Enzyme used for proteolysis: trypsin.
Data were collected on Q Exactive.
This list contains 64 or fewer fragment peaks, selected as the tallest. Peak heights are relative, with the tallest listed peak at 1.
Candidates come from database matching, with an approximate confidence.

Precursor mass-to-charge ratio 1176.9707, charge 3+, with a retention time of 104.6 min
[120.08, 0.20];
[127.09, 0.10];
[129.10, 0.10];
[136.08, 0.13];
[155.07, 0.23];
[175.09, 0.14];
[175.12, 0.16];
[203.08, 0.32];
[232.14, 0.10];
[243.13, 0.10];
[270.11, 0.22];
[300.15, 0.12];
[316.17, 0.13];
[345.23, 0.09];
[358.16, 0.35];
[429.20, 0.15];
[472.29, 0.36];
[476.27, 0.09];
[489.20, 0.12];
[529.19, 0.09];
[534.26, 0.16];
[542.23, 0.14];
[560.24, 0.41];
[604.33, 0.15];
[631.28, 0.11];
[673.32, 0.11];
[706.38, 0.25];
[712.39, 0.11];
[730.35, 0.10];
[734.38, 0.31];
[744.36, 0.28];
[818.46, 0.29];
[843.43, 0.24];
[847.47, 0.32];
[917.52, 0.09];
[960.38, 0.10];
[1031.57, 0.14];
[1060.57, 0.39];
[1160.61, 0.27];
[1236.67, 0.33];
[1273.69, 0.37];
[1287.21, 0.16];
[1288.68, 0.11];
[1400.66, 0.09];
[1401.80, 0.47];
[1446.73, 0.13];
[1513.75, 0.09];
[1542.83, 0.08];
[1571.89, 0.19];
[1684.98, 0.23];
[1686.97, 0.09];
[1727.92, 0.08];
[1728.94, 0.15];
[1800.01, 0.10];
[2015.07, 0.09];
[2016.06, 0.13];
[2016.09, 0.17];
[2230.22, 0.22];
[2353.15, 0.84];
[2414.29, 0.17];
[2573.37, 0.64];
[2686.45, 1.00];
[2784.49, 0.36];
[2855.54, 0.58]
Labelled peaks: 560.24 = b(5), 203.08 = b(2), 744.36 = b(7), 2016.09 = y(18)-NH3 M+1, 175.12 = y(1), 175.09 = a(2), 542.23 = b(5)-H2O, 316.17 = b(3), 673.32 = b(6), 232.14 = y(2), 345.23 = y(3), 2015.07 = y(18)-NH3
Ranking:
  AMLEDIAILTGGQAISEDLGIKLENVTLKM[+15.9949]LGR - 90%
Chemical formula: C153H266N40O50S2
Theoretical neutral mass: 3527.8943 Da
Precursor error: -1.1 ppm
Intensity explained: 15%
Bond coverage: 8 of 32
Order taken from the database: A1-M2, E4-D5, I8-M30